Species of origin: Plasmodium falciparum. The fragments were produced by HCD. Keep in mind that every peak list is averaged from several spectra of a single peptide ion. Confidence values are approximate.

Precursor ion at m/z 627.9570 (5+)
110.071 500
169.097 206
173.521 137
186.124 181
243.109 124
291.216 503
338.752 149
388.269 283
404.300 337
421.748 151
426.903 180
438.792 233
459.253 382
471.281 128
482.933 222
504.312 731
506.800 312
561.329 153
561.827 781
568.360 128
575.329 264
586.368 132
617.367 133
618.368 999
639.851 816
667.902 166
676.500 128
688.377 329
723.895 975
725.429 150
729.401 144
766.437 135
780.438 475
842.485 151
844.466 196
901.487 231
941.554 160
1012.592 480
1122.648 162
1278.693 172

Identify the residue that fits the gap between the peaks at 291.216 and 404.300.
The two peaks differ by 113.084; this matches leucine or isoleucine (L/I), residue mass 113.084.

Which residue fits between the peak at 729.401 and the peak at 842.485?
A difference of 113.084 is observed; it matches leucine or isoleucine (L/I), residue mass 113.084.

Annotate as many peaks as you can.
618.368 y8++, 723.895 b12++, 639.851 b10++, 561.827 y7++, 504.312 y6++, 291.216 y1+, 110.071 imm(H), 1012.592 b8+, 780.438 b13++, 459.253 b11+++, 404.300 y2+, 688.377 b11++, 506.800 b8++, 575.329 b9++, 438.792 y5++, 901.487 b15++, 482.933 b12+++, 169.097 internal-PA, 844.466 b14++, 426.903 b10+++, 1278.693 b10+, 667.902 y9++, 1122.648 y7+, 941.554 b7+, 421.748 b6++, 842.485 b6+, 338.752 y3++, 729.401 b5+, 586.368 internal-AEK(itraq4)L, 471.281 b7++, 676.500 y3+, 243.109 internal-QN

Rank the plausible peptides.
(itraq4)-RLEGELVAHEPAIQNVLDMAEK(itraq4)LK(itraq4)
Confidence: 99%

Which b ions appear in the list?
b5, b6, b7, b8, b9, b10, b11, b12, b13, b14 and b15.

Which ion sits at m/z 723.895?
That's b12++ at m/z 723.895, in other words the first 12 residues (RLEGELVAHEPA), charge 2+.